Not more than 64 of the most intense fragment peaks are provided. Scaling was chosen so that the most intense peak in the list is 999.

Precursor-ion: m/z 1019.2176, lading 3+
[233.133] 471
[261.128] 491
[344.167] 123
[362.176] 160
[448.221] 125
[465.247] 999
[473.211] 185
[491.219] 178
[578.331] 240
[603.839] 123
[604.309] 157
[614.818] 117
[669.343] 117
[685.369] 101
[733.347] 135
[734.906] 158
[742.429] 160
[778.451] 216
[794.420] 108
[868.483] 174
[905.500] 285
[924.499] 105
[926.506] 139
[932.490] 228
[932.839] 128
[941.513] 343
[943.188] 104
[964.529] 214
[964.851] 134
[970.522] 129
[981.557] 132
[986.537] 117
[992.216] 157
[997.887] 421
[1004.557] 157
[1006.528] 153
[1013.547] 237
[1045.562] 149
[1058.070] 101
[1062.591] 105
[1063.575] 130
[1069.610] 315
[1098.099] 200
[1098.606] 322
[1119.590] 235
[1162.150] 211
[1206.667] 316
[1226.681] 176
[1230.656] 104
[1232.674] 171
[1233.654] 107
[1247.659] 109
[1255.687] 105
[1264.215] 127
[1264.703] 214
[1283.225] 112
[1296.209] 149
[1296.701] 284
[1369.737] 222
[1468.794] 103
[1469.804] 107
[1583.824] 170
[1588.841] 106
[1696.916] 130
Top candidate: M[+15.9949]LTELEKALNSIIDVYHKYSLIKGNF (prob. 99%)
Elemental formula: C140H223N33O41S; Calculated mass: 3054.6100 Da; Mass error: +6.9 ppm; Explained intensity: 74%; Bonds covered: 19 of 25; Organism: Homo sapiens; Observed mass: 3054.631 Da; Residues the ladder does not order: M1-L2, N10-S11, S20-L21, K23-F26
Peaks accounted for: 233.133: a2, 261.128: b2, 344.167: b3-H2O, 362.176: b3, 448.221: y4-NH3, 465.247: y4, 473.211: b4-H2O, 491.219: b4, 578.331: y5, 603.839: y10++, 604.309: b5, 614.818: b11-H2O++, 685.369: y11++, 733.347: b6, 734.906: y12++, 778.451: y7, 794.420: b14++, 868.483: b8-CH4SO, 905.500: y15++, 924.499: y8-NH3, 932.490: b8, 941.513: y8, 997.887: parent-CH4SO+++, 1013.547: parent-NH3+++, 1045.562: b9, 1058.070: b18++, 1062.591: y18++, 1069.610: y9, 1098.099: y19++, 1098.606: y19++ isotope, 1162.150: y20++, 1206.667: y10, 1226.681: y21++, 1230.656: b21-H2O++, 1283.225: y22++, 1296.209: b22++, 1296.701: b22++ isotope, 1369.737: y11, 1468.794: y12, 1469.804: y12 isotope, 1583.824: y13, 1696.916: y14

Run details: Species: Homo sapiens. The peptide ions were fragmented by HCD.